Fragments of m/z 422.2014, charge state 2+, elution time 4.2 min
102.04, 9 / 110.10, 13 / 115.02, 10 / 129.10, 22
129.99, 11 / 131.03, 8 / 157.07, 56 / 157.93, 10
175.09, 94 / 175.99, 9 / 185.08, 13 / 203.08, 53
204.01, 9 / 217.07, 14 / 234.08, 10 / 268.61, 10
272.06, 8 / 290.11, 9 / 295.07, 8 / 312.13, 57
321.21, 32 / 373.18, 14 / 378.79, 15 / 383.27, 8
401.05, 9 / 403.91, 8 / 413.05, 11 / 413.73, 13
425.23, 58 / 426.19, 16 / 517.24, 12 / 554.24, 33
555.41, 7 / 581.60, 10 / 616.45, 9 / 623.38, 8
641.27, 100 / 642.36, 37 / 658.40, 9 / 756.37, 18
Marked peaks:
immonium H	110.10
y1-18	157.07
y1 or a2	175.09
b2-18	185.08
b2	203.08
b3-18	272.06
b3	290.11
y2-17	295.07
y2	312.13
y5^2	321.21
y6^2	378.79
b4-18	401.05
precursor-18^2	413.05
y3	425.23
y3 13C	426.19
y4	554.24
y4 13C	555.41
y5-18	623.38
y5	641.27
y5 13C	642.36
y6	756.37
Candidates:
1. SDSEIHR [0.99]
PTMs: none
Molecular formula: C33H54N12O14
Monoisotopic mass: 842.3882 Da
Precursor error: +0.0 ppm
Explained intensity: 76%
Bonds covered: 5 of 6
From protein: Myomesin-2 (MYOM2, P54296)
Protein positions: 1057-1063
Organism: Homo sapiens

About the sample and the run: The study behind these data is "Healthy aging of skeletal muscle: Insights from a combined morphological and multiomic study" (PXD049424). The sample is from Homo sapiens. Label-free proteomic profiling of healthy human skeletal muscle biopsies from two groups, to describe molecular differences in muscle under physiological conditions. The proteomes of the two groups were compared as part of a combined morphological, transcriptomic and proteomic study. Sample details: material: skeletal muscle biopsy; clinical group: healthy (no neuromuscular disorder); extract: whole tissue protein lysate, tryptic digest. The digestion used trypsin. Instrument = Orbitrap Fusion Lumos; fragmentation = HCD. Fragment m/z values are accurate only to about 0.5.